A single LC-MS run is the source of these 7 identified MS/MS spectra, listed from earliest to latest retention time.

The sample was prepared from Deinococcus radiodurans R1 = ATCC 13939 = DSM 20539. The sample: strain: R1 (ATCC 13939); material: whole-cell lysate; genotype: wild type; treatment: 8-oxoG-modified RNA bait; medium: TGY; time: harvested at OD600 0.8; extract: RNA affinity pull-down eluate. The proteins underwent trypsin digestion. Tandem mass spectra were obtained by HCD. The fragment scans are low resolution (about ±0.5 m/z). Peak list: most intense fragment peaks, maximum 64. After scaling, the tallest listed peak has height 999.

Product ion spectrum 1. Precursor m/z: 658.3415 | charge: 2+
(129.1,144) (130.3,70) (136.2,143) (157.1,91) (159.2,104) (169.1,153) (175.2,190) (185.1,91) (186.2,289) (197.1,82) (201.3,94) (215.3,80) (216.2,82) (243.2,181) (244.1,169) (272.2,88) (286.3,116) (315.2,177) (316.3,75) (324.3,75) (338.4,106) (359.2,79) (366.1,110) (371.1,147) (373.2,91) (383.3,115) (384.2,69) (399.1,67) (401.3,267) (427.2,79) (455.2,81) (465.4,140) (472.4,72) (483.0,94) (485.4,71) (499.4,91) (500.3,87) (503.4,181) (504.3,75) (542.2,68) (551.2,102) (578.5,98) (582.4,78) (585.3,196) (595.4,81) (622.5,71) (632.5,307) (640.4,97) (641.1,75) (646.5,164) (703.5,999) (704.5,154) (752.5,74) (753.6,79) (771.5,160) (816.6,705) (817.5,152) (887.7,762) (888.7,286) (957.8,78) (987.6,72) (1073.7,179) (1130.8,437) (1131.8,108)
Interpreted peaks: y1+ (175.2) | y4+ (503.4) | y5+ (632.5) | y6+ (703.5) | y7+ (816.6) | y8+ (887.7) | y9+ (1073.7) | y10+ (1130.8) | b2+ (186.2) | b3+ (243.2) | b5+ (500.3) | y1-H2O+ (157.1) | y2-NH3+ (286.3) | y4-H2O+ (485.4) | b2-NH3+ (169.1) | b6-H2O+ (595.4) | a3+ (215.3) | a4+ (401.3) | a5+ (472.4) | immonium W (159.2) | y4+ isotope (504.3) | y6+ isotope (704.5) | y7+ isotope (817.5) | y8+ isotope (888.7) | y10+ isotope (1131.8)
Candidate peptides:
#1 GQGWAIAESIQR | 99%

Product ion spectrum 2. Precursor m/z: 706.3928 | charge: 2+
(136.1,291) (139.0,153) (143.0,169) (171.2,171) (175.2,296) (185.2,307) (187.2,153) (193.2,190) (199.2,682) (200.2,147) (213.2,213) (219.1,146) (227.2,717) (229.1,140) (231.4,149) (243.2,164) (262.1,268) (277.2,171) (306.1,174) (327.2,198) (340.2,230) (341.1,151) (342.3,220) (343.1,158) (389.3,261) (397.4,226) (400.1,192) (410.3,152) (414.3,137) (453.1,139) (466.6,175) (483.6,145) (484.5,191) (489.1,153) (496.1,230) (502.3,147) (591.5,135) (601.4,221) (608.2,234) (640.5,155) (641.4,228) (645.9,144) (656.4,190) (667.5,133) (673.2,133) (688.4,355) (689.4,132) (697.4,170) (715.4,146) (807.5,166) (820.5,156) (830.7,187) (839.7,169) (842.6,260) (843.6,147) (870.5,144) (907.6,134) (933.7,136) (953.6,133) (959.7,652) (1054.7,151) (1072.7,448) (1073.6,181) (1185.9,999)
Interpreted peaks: y1+ (175.2) | y3+ (389.3) | y5+ (601.4) | y6+ (715.4) | y8+ (959.7) | y9+ (1072.7) | y10+ (1185.9) | b2+ (227.2) | b3+ (340.2) | a2+ (199.2) | y9+ isotope (1073.6)
Candidate peptides:
#1 ILLIEDNPDITR | 99%

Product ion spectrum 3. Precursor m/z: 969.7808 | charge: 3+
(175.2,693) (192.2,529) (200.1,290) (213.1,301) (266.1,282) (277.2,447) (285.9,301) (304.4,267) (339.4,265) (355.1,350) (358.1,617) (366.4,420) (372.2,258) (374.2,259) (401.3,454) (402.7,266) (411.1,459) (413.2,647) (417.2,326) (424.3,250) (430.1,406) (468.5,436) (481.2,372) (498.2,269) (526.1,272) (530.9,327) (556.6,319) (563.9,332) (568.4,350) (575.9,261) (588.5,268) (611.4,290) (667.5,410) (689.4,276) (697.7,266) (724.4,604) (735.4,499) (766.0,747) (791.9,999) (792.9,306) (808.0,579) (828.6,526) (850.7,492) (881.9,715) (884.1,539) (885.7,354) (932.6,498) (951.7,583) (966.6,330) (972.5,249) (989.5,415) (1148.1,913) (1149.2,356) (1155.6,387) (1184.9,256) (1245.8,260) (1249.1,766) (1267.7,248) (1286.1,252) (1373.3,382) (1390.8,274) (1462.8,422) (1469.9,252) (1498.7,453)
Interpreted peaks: y1+ (175.2) | y3+ (411.1) | y4+ (526.1) | y11++ (667.5) | y12+ (1462.8) | y15++ (885.7) | y20++ (1148.1) | y20+++ (766.0) | y23+++ (881.9)
Candidate peptides:
#1 YTFSNPDEALHAVEQGEIDHQDHVR | 90%

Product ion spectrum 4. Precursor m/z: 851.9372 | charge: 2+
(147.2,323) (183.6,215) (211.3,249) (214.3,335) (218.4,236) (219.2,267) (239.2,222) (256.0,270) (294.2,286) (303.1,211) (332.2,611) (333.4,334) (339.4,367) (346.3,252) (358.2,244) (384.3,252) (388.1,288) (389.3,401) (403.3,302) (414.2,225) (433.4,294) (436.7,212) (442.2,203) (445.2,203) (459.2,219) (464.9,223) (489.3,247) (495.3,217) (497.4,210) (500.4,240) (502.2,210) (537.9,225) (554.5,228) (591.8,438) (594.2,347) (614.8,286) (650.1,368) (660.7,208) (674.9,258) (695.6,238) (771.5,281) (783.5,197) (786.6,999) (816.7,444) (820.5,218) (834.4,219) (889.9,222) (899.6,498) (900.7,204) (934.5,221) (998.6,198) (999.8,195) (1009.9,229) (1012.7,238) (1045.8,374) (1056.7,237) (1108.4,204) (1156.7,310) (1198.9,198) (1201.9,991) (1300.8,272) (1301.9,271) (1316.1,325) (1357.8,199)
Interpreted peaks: y1+ (147.2) | y3+ (346.3) | y4+ (459.2) | y7+ (816.7) | y9+ (1045.8) | y11+ (1201.9) | y12+ (1300.8) | b2+ (219.2) | b3+ (332.2) | b4+ (403.3) | b5+ (502.2) | b13+ (1357.8) | y12+ isotope (1301.9)
Candidate peptides:
#1 M[Oxidation]ALAVGVNDLDELAQK | 99%

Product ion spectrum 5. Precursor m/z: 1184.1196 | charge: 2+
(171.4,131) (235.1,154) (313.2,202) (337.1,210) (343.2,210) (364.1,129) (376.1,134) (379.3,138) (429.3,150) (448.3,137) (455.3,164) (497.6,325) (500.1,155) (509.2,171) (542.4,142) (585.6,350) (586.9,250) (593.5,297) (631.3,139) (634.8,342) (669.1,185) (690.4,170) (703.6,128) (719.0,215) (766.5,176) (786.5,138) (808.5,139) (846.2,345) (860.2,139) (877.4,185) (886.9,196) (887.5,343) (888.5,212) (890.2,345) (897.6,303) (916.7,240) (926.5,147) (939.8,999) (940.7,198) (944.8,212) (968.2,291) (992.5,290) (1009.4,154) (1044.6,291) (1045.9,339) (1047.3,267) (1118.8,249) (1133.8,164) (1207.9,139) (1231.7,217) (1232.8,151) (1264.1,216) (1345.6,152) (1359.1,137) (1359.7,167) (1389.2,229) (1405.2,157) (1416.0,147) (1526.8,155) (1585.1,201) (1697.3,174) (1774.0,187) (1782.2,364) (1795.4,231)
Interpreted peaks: y19++ (939.8) | b3+ (376.1) | b7-NH3+ (766.5) | a2+ (235.1)
Candidate peptides:
#1 VYLNPPVGEVSNVISQPAADAAR | 90%

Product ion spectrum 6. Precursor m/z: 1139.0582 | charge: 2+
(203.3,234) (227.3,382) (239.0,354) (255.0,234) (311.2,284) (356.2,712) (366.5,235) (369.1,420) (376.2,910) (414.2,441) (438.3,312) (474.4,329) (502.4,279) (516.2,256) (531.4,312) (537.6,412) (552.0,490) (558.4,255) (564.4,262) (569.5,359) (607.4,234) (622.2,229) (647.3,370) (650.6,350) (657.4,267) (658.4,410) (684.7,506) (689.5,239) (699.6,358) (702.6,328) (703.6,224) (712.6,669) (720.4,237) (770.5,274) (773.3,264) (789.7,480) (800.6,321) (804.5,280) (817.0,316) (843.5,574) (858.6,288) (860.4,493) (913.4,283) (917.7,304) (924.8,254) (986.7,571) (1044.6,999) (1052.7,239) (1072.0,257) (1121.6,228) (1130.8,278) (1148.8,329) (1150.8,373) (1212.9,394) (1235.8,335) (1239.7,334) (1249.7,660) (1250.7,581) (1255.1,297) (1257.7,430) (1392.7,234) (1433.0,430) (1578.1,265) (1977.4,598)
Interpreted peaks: y5+ (531.4) | y10+ (1150.8) | y11+ (1249.7) | y14+ (1578.1) | y14++ (789.7) | y18+ (1977.4) | y11+ isotope (1250.7)
Candidate peptides:
#1 NDANGDIQTVVLNNYDLTAAR | 90%

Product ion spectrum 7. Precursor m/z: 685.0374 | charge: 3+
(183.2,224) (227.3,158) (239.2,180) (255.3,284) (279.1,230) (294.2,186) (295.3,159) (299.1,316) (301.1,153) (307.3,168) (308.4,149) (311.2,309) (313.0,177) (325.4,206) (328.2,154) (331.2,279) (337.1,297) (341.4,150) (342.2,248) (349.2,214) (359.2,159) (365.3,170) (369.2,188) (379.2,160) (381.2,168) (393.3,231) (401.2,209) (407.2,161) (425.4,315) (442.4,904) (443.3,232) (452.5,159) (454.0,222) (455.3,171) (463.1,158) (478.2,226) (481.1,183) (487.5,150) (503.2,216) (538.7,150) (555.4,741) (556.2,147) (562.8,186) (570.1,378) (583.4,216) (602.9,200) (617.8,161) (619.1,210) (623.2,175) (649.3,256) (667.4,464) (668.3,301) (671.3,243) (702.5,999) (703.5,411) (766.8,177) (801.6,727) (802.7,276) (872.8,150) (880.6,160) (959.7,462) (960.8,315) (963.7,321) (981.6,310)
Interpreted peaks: y4+ (442.4) | y5+ (555.4) | y6+ (702.5) | y7+ (801.6) | y9+ (959.7) | b3+ (311.2) | b8+ (880.6) | b9+ (981.6) | y4-NH3+ (425.4) | b3-NH3+ (294.2) | b13-H2O++ (667.4) | y4+ isotope (443.3) | y5+ isotope (556.2) | y6+ isotope (703.5) | y7+ isotope (802.7) | y9+ isotope (960.8)
Candidate peptides:
#1 NPVPEDVETLSAVFLPLGR | 99%